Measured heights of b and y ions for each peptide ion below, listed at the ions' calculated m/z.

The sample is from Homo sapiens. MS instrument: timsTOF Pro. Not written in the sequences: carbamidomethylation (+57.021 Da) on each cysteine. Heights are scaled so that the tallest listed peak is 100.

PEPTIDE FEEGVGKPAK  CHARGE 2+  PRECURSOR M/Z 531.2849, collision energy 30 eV
277.118   68 [b2]
315.203   7 [y3]
406.161   88 [b3]
443.298   48 [y4]
500.319   100 [y5]
599.388   68 [y6]
656.409   65 [y7]
747.367   50 [b7]
785.452   82 [y8]
914.494   71 [y9]
915.457   87 [b9]

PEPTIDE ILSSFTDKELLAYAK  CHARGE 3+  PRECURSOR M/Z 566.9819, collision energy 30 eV
218.150   52 [y2]
381.213   36 [y3]
452.250   49 [y4]
565.334   35 [y5]
567.806   35 [b10(2+)]
576.319   46 [y10(2+)]
649.853   37 [y11(2+)]
678.419   57 [y6]
693.369   20 [y12(2+)]
736.885   100 [y13(2+)]
793.427   34 [y14(2+)]
807.461   44 [y7]
935.556   38 [y8]
1021.520   46 [b9]
1050.583   10 [y9]
1134.604   43 [b10]
1151.631   29 [y10]

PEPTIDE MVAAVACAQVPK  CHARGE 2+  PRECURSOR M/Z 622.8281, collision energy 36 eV
302.153   52 [b3]
343.234   69 [y3]
373.190   96 [b4]
472.259   96 [b5]
542.330   44 [y5]
702.360   19 [y6]
773.397   100 [y7]
872.466   56 [y8]
943.503   27 [y9]
1014.540   83 [y10]

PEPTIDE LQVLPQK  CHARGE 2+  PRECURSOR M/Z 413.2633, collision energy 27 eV
242.150   83 [b2]
275.171   50 [y2]
372.224   100 [y3]
485.308   41 [y4]
584.377   46 [y5]
712.435   38 [y6]

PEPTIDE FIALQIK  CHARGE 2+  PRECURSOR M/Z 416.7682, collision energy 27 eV
260.197   65 [y2]
261.160   89 [b2]
332.197   8 [b3]
388.255   100 [y3]
445.281   80 [b4]
501.340   58 [y4]
572.377   70 [y5]

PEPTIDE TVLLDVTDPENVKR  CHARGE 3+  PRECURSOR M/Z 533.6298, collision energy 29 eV
314.207   42 [b3]
371.714   100 [y6(2+)]
402.282   31 [y3]
429.227   79 [y7(2+)]
516.325   33 [y4]
529.285   52 [y9(2+)]
586.799   45 [y10(2+)]
643.341   35 [y11(2+)]
645.368   39 [y5]
699.883   52 [y12(2+)]
742.421   47 [y6]
742.435   15 [b7]
857.448   40 [y7]
857.461   22 [b8]
958.495   18 [y8]
1057.564   32 [y9]
1172.591   24 [y10]

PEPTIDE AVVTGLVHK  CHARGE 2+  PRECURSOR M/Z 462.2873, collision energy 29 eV
284.172   28 [y2]
383.240   33 [y3]
553.346   57 [y5]
640.403   31 [b7]
654.393   100 [y6]
753.462   25 [y7]
852.530   25 [y8]

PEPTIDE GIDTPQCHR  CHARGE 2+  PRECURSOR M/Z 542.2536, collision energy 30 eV
286.140   58 [b3]
312.178   52 [y2]
472.209   88 [y3]
600.267   71 [y4]
612.299   49 [b6]
697.320   100 [y5]
798.368   62 [y6]
913.394   45 [y7]

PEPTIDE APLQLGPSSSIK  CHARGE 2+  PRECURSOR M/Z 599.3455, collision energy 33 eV
410.240   57 [b4]
618.346   57 [y6]
675.367   46 [y7]
788.451   100 [y8]
916.510   47 [y9]
1029.594   36 [y10]
1051.578   36 [b11]

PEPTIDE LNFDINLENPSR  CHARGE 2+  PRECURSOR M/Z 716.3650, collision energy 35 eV
359.204   46 [y3]
473.247   66 [y4]
490.230   59 [b4]
602.289   74 [y5]
715.373   100 [y6]
717.357   49 [b6]
829.416   57 [y7]
942.500   82 [y8]
1057.527   66 [y9]

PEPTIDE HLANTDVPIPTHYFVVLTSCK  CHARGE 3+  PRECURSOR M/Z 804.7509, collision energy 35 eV
394.175   84 [y3]
436.230   54 [b4]
495.223   52 [y4]
627.321   79 [y10(2+)]
648.838   59 [b12(2+)]
652.305   50 [b6]
707.376   37 [y6]
726.371   100 [y12(2+)]
730.370   21 [b13(2+)]
751.373   48 [b7]
803.904   13 [b14(2+)]
806.444   41 [y7]
848.426   30 [b8]
853.438   65 [b15(2+)]
880.974   63 [y15(2+)]
902.973   29 [b16(2+)]
938.487   36 [y16(2+)]
953.512   55 [y8]
961.510   57 [b9]
989.011   42 [y17(2+)]
1046.033   26 [y18(2+)]
1081.551   14 [y19(2+)]
1116.576   34 [y9]
1138.093   16 [y20(2+)]
1451.735   56 [y12]

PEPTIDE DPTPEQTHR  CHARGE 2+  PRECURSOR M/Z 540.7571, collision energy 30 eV
312.178   96 [y2]
314.135   100 [b3]
413.226   66 [y3]
541.284   45 [y4]
670.327   24 [y5]
767.379   97 [y6]
868.427   39 [y7]

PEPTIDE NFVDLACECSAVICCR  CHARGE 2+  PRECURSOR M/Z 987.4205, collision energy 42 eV
361.187   43 [b3]
476.214   57 [b4]
495.180   92 [y3]
589.298   45 [b5]
608.264   82 [y4]
707.333   62 [y5]
778.370   100 [y6]
820.366   55 [b7]
865.402   63 [y7]
949.408   47 [b8]
1025.432   71 [y8]
1267.508   45 [b11]
1314.506   53 [y10]
1385.543   31 [y11]
1479.661   19 [b13]